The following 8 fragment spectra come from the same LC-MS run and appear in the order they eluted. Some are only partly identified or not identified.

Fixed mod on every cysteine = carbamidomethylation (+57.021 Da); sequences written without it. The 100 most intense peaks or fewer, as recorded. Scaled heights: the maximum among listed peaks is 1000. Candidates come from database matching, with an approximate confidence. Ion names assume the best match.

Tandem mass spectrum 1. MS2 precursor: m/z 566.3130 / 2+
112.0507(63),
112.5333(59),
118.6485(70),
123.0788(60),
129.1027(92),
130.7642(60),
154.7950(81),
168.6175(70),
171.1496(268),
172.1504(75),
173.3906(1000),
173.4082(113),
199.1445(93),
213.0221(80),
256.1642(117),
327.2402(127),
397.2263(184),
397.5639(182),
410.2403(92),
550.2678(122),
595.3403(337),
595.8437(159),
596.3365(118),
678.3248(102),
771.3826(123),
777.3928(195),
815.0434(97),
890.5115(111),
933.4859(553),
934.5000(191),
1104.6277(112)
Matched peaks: 550.2678 is y5 | 678.3248 is y6 +Q | 777.3928 is y7 +V | 933.4859 is y9 +GV | 199.1445 is b2 +VV | 256.1642 is b3 +G | 129.1027 is y1-18 | 171.1496 is a2
Plausible peptides: {"VVGVVQGQMSK": "high"}
Modifications: none; Formula: C48H86N14O15S; Explained intensity: 30%; Bond coverage: 5 of 10; Taxon: Ferrimicrobium acidiphilum

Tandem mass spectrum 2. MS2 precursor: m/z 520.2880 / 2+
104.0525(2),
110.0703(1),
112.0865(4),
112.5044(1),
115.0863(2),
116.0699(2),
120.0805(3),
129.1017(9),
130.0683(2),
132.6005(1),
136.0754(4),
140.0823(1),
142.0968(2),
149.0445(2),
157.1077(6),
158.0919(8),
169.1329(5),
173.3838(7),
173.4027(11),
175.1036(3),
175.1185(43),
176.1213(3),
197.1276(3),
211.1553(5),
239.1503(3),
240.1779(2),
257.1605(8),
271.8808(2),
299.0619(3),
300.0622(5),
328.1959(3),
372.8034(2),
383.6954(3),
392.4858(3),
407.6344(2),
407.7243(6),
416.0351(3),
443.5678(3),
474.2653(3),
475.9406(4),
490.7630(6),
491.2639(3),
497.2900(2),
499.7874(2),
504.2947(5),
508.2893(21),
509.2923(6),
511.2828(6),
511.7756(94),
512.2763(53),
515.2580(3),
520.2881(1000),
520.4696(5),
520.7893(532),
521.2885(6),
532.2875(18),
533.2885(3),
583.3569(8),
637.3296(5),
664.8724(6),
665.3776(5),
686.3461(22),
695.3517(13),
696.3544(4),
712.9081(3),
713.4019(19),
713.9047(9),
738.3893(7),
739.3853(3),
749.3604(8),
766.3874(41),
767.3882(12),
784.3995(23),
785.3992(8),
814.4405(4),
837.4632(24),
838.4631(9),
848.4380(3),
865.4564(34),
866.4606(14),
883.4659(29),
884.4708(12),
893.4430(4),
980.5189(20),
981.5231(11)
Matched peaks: 175.1185 is y1 +R | 508.2893 is y4 +YAV | 637.3296 is y5 +E | 784.3995 is y6 +F | 883.4659 is y7 +V | 532.2875 is b4 | 695.3517 is b5 +Y | 766.3874 is b6 +A | 383.6954 is b6(2+) | 865.4564 is b7 +V | 157.1077 is y1-18 | 158.0919 is y1-17 | 257.1605 is y2-17 | 328.1959 is y3-17 | 239.1503 is b2-17 | 515.2580 is b4-17 | 749.3604 is b6-17 | 504.2947 is a4 | 738.3893 is a6 | 837.4632 is a7 | 511.2828 is precursor-18(2+) | 511.7756 is precursor-17(2+) | 520.2881 is precursor(2+) | 112.0865 is imm R-17 | 120.0805 is imm F | 136.0754 is imm Y | 176.1213 is y1 M+1 | 509.2923 is y4 M+1 | 512.2763 is precursor-17(2+) M+1 | 520.7893 is precursor(2+) M+1 | 521.2885 is precursor(2+) M+2 | 533.2885 is b4 M+1 | 696.3544 is b5 M+1 | 767.3882 is b6 M+1 | 785.3992 is y6 M+1 | 838.4631 is a7 M+1 | 866.4606 is b7 M+1 | 884.4708 is y7 M+1
Plausible peptides: {"RVFEYAVR": "high"}
Modifications: none; Formula: C48H74N14O12; Explained intensity: 90%; Bond coverage: 7 of 7; Taxon: Ferrimicrobium acidiphilum

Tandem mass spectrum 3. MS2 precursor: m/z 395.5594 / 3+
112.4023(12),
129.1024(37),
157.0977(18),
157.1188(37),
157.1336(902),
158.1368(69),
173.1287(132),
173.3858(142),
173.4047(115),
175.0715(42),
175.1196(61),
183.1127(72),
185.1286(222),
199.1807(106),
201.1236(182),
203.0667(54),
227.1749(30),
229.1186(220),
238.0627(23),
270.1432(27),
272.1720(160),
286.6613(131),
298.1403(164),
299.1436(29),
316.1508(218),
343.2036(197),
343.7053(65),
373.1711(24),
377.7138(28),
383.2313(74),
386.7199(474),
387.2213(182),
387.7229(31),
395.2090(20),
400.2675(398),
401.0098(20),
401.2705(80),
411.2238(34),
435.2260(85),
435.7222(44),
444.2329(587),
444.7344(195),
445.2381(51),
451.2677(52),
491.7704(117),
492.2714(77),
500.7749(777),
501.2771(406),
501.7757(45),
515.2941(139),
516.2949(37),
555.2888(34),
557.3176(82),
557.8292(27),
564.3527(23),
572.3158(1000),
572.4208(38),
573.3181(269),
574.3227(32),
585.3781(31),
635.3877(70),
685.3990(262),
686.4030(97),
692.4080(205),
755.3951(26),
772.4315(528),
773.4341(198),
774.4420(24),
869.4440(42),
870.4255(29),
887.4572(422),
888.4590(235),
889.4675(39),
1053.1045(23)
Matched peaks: 175.1196 is y1 +R | 272.1720 is y2 +P | 400.2675 is y3 +K | 515.2941 is y4 +D | 572.3158 is y5 +G | 286.6613 is y5(2+) | 685.3990 is y6 +L | 343.2036 is y6(2+) | 772.4315 is y7 +S | 386.7199 is y7(2+) | 887.4572 is y8 +D | 444.2329 is y8(2+) | 500.7749 is y9(2+) +L | 557.3176 is y10(2+) +L | 185.1286 is b2 +AL | 555.2888 is y5-17 | 377.7138 is y7-18(2+) | 869.4440 is y8-18 | 870.4255 is y8-17 | 435.2260 is y8-18(2+) | 435.7222 is y8-17(2+) | 491.7704 is y9-18(2+) | 157.1336 is a2 | 173.1287 is int. SL-28 | 175.0715 is int. DS-28 | 183.1127 is int. SL-18 | 199.1807 is int. LL-28 | 201.1236 is int. SL | 203.0667 is int. DS | 227.1749 is int. LL | 229.1186 is int. LD | 298.1403 is int. LDS-18 | 316.1508 is int. LDS | 373.1711 is int. DSLG | 158.1368 is a2 M+1 | 299.1436 is int. LDS-18 M+1 | 343.7053 is y6(2+) M+1 | 387.2213 is y7(2+) M+1 | 387.7229 is y7(2+) M+2 | 401.2705 is y3 M+1 | 444.7344 is y8(2+) M+1 | 445.2381 is y8(2+) M+2 | 492.2714 is y9-18(2+) M+1 | 501.2771 is y9(2+) M+1 | 501.7757 is y9(2+) M+2 | 516.2949 is y4 M+1 | 573.3181 is y5 M+1 | 574.3227 is y5 M+2 | 686.4030 is y6 M+1 | 773.4341 is y7 M+1 | 774.4420 is y7 M+2 | 888.4590 is y8 M+1 | 889.4675 is y8 M+2
Plausible peptides: {"ALLDSLGDKPR": "high"}
Modifications: none; Formula: C51H89N15O17; Explained intensity: 91%; Bond coverage: 10 of 10; Taxon: Ferrimicrobium acidiphilum

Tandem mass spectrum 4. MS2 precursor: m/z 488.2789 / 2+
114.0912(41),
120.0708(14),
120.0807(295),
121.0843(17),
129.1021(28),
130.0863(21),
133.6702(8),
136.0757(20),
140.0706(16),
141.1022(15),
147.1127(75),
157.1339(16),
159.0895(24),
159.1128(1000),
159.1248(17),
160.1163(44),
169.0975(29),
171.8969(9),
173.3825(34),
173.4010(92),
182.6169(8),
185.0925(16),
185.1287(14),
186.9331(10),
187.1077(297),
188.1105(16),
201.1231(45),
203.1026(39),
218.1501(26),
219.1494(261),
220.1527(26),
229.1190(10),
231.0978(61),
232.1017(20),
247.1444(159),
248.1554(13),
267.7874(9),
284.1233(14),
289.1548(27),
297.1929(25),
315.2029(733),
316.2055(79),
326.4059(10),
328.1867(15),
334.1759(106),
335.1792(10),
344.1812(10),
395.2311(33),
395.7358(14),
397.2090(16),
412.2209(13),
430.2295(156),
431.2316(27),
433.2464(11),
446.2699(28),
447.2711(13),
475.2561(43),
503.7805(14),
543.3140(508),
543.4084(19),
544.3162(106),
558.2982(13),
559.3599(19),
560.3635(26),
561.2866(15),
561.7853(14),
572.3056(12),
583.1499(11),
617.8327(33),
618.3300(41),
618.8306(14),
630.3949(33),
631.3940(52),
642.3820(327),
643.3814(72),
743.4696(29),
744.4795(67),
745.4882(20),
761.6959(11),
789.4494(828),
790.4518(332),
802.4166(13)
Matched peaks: 147.1127 is y1 +K | 218.1501 is y2 +A | 315.2029 is y3 +P | 430.2295 is y4 +D | 543.3140 is y5 +I | 642.3820 is y6 +V | 789.4494 is y7 +F | 395.2311 is y7(2+) | 187.1077 is b2 +SV | 334.1759 is b3 +F | 433.2464 is b4 +V | 129.1021 is y1-18 | 130.0863 is y1-17 | 201.1231 is y2-17 | 297.1929 is y3-18 | 412.2209 is y4-18 | 169.0975 is b2-18 | 159.1128 is a2 | 219.1494 is int. VF-28 | 229.1190 is int. ID | 247.1444 is int. VF | 284.1233 is int. DPA | 328.1867 is int. VID | 397.2090 is int. IDPA | 475.2561 is int. FVID | 120.0807 is imm F | 121.0843 is imm F M+1 | 160.1163 is a2 M+1 | 188.1105 is b2 M+1 | 220.1527 is int. VF-28 M+1 | 316.2055 is y3 M+1 | 335.1792 is b3 M+1 | 395.7358 is y7(2+) M+1 | 431.2316 is y4 M+1 | 544.3162 is y5 M+1 | 643.3814 is y6 M+1 | 790.4518 is y7 M+1
Plausible peptides: {"SVFVIDPAK": "high"}
Modifications: none; Formula: C46H74N10O13; Explained intensity: 85%; Bond coverage: 7 of 8; Taxon: Ferrimicrobium acidiphilum
Likely co-fragmented peptide: TELALALSR (2+), giving 231.0978 is b2 | 344.1812 is b3 | 446.2699 is y4 | 559.3599 is y5 | 630.3949 is y6

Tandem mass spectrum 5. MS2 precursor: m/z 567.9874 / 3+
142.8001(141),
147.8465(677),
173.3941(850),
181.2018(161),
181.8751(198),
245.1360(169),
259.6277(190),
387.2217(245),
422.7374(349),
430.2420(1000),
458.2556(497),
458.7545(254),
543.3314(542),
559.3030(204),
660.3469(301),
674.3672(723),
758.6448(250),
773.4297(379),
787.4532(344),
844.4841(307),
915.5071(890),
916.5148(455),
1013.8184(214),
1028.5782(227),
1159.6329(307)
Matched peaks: 430.2420 is y4 | 543.3314 is y5 +L | 674.3672 is y6 +M | 787.4532 is y7 +I | 660.3469 is b6 | 773.4297 is b7 +L | 387.2217 is b7(2+) | 844.4841 is b8 +A | 422.7374 is b8(2+) | 915.5071 is b9 +A | 458.2556 is b9(2+) | 1028.5782 is b10 +I | 1159.6329 is b11 +M | 458.7545 is b9(2+) M+1 | 916.5148 is b9 M+1
Plausible peptides: {"YRPSGVLAAIMLPSAR": "fairly high"}
Modifications: none; Formula: C76H128N22O20S; Explained intensity: 69%; Bond coverage: 7 of 15; Taxon: Ferrimicrobium acidiphilum

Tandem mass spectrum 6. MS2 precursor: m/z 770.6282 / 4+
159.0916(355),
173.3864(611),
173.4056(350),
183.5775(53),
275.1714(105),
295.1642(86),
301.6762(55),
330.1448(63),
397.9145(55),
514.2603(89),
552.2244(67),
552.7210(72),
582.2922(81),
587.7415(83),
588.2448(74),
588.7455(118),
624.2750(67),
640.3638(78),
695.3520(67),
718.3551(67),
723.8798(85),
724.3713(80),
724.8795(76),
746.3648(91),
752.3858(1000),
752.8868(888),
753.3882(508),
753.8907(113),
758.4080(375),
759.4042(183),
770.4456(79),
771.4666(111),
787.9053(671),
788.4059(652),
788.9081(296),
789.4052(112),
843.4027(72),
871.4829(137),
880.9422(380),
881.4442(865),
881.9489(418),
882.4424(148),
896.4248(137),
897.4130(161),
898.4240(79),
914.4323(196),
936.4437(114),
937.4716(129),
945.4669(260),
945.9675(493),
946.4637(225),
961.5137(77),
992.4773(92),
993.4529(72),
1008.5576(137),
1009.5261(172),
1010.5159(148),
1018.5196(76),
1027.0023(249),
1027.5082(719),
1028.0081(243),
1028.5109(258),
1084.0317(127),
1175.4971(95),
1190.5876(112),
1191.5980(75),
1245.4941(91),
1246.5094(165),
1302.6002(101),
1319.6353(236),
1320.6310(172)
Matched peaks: 275.1714 is y3 +AGK | 758.4080 is y8 | 871.4829 is y9 +L | 1008.5576 is y10 +H | 695.3520 is y13(2+) +YAF | 723.8798 is y14(2+) +G | 752.3858 is y15(2+) +G | 787.9053 is y16(2+) +A | 880.9422 is y17(2+) +W | 945.4669 is y18(2+) +E | 1027.0023 is y19(2+) +Y | 746.3648 is y21(3+) +AL | 330.1448 is b4 | 514.2603 is b6 +IA | 843.4027 is b10 | 914.4323 is b11 +A | 1027.5082 is b12 +L | 1190.5876 is b13 +Y | 1319.6353 is b14 +E | 936.4437 is y18-18(2+) | 896.4248 is b11-18 | 897.4130 is b11-17 | 1009.5261 is b12-18 | 1302.6002 is b14-17 | 159.0916 is imm W | 752.8868 is y15(2+) M+1 | 753.3882 is y15(2+) M+2 | 753.8907 is y15(2+) M+3 | 788.4059 is y16(2+) M+1 | 788.9081 is y16(2+) M+2 | 789.4052 is y16(2+) M+3 | 898.4240 is b11-17 M+1 | 945.9675 is y18(2+) M+1 | 946.4637 is y18(2+) M+2 | 1028.5109 is b12 M+1 | 1191.5980 is b13 M+1 | 1320.6310 is b14 M+1
Plausible peptides: {"ANGSIANASGALYEWAGGYAFHLPTVADAGK": "high"}
Modifications: none; Formula: C139H203N37O43; Explained intensity: 66%; Bond coverage: 15 of 30; Taxon: Ferrimicrobium acidiphilum

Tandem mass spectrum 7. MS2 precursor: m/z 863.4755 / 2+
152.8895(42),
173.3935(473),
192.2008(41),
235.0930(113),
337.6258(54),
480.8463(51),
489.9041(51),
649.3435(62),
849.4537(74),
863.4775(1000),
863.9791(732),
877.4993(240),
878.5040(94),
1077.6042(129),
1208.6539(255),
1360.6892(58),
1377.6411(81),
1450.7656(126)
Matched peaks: 877.4993 is y7 | 1077.6042 is y9 +SI | 1208.6539 is y10 +M | 1450.7656 is y12 +EI | 649.3435 is b5 | 849.4537 is b7 +SI | 863.4775 is precursor(2+) | 863.9791 is precursor(2+) M+1 | 878.5040 is y7 M+1
Plausible peptides: {"KFEIMSIPTLMLFR": "fairly high"}
Modifications: none; Formula: C81H132N18O19S2; Explained intensity: 74%; Bond coverage: 4 of 13; Taxon: Ferrimicrobium acidiphilum

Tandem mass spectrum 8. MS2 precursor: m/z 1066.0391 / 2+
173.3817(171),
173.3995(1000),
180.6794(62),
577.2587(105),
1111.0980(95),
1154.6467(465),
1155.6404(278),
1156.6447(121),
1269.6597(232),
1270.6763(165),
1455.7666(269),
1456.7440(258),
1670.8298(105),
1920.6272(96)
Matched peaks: 1154.6467 is y10 | 1269.6597 is y11 +D | 1455.7666 is y12 +W | 577.2587 is b5 | 1155.6404 is y10 M+1 | 1156.6447 is y10 M+2
Plausible peptides: {"AVYQDVWDPDIALEVIER": "low"}

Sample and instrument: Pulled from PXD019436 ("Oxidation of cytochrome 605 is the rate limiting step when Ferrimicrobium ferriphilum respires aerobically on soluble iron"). Origin (species): Ferrimicrobium acidiphilum DSM 19497. Experimental condition: run type: fraction series; strain: DSM 19497; material: cells; fraction: basic reverse phase fraction 09. Enzyme: trypsin. Data were collected with HCD fragmentation on Orbitrap Fusion.